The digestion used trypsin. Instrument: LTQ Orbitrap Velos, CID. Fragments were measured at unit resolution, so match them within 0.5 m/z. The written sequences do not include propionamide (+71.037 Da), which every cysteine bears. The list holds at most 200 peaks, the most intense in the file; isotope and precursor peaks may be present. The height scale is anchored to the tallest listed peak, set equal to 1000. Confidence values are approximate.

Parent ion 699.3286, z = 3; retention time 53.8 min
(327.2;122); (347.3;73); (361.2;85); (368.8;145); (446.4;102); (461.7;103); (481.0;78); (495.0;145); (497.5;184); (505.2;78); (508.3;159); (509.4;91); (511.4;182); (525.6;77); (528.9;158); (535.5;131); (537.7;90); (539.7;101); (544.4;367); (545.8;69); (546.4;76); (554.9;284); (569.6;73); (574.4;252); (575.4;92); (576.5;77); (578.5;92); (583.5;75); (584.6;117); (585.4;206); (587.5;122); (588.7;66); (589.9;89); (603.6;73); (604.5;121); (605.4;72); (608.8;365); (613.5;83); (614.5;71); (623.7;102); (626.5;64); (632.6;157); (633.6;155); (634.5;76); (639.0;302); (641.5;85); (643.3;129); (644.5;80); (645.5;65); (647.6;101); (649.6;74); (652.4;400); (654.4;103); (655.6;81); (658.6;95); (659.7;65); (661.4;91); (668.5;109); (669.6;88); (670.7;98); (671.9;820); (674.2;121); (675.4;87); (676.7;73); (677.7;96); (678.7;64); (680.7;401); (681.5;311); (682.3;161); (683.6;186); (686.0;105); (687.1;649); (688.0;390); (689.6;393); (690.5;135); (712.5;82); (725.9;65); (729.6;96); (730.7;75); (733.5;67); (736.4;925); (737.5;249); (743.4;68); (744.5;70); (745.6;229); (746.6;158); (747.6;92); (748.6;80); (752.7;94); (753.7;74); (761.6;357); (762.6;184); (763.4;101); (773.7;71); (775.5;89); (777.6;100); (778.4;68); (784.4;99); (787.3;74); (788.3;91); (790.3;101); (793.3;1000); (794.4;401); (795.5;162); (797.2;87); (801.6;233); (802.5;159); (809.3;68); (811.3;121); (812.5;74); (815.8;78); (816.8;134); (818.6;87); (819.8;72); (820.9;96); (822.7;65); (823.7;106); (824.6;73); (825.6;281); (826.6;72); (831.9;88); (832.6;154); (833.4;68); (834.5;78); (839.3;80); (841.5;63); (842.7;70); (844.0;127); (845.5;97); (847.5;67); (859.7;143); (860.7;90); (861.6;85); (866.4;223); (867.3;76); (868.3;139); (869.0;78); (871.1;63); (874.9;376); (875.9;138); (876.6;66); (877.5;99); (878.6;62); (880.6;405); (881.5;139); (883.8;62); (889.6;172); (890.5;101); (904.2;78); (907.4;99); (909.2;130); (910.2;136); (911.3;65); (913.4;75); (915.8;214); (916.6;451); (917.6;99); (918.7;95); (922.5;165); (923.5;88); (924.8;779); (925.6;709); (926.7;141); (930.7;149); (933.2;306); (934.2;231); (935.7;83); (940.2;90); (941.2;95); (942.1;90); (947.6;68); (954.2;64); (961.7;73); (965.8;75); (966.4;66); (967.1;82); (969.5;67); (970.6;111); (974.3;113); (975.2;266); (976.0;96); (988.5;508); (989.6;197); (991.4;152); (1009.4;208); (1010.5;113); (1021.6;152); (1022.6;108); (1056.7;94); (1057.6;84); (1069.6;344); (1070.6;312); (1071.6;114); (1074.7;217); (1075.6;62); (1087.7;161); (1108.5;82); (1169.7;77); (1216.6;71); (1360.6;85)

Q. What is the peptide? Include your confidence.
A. FVADAQEAGVVESGPMFEGR
Conf.: very high
Other contenders: n/a

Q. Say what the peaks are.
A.
  793.3 y7+
  736.4 y6+
  671.9 b14-H2O++
  988.5 b10+
  880.6 y8+
  680.7 b14++
  794.4 y7+ iso1
  652.4 b13++
  544.4 b11++
  608.8 b12++
  761.6 b7+
  933.2 b18++
  554.9 y10++
  975.2 y19++
  737.5 y6+ iso1
  1009.4 y9+
  989.6 b10+ iso1
  762.6 b7+ iso1
  889.6 b9+
  1087.7 b11+
  508.3 y4+
  495.0 b10++
  881.5 y8+ iso1
  604.5 y11++
  1010.5 y9+ iso1
  668.5 y13++
  890.5 b9+ iso1
  729.6 b15++
  361.2 y3+
  1360.6 b14+
  1108.5 y10+
  1216.6 b12+

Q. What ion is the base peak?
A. The annotation at m/z 793.3 is y7+, which stands for the last 7 residues (GPMFEGR), charge 1+.